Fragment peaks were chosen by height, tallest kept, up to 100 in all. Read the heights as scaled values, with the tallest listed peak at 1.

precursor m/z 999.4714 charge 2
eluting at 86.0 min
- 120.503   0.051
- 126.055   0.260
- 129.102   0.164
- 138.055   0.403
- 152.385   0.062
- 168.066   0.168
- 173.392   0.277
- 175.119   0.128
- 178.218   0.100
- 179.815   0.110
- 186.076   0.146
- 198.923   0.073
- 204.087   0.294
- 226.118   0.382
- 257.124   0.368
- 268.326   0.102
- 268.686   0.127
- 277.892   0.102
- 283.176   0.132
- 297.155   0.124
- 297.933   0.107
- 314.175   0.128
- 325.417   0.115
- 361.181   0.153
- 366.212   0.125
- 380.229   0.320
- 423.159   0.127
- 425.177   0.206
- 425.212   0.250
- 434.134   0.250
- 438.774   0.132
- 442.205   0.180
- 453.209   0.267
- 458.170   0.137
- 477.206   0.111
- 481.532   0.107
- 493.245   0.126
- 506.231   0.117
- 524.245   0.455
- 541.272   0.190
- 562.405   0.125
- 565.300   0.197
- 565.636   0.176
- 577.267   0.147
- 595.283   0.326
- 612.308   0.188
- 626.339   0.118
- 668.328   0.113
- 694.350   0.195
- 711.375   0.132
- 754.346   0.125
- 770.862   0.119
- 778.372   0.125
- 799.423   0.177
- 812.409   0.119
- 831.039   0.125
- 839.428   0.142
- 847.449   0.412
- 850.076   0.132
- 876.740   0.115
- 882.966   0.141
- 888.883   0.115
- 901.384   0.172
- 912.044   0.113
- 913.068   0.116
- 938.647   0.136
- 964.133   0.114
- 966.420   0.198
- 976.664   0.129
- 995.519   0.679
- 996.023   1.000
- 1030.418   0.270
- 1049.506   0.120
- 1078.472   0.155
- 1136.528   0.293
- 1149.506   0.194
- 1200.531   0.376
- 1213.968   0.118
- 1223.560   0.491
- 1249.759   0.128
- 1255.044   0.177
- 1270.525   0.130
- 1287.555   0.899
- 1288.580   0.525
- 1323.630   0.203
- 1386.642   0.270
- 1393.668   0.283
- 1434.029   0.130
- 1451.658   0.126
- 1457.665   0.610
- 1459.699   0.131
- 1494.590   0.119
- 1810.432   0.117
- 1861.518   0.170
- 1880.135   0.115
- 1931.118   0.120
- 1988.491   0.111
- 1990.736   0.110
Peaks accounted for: y(1) = 175.119, b(3) = 257.124, b(6)-NH3 = 425.177, y(3) = 425.212, b(6) = 442.205, b(7)-NH3 = 524.245, b(7) = 541.272, b(8)-NH3 = 595.283, b(8) = 612.308, b(9)-NH3 = 694.350, b(9) = 711.375, y(6) = 754.346, y(7) = 901.384, y(8)-CH4SO = 966.420, y(8) = 1030.418, y(10)-CH4SO = 1136.528, y(10) = 1200.531, y(11)-CH4SO = 1223.560, y(11)-NH3 = 1270.525, y(11) = 1287.555, y(12) = 1386.642, y(13)-CH4SO = 1393.668, y(13) = 1457.665, b(16) = 1459.699
Match: AANAGGVAVSGLEM[Oxidation]SQNSYR (0.99)
Modifications: oxidation on M14
Elemental formula: C81H132N26O31S
Precursor mass error: +0.5 ppm
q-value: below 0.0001

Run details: Sample details: organism: human gut microbiota; material: fecal microbes (stool). The digestion used trypsin. The mass spectrometer used was Orbitrap Fusion, with HCD as the fragmentation method.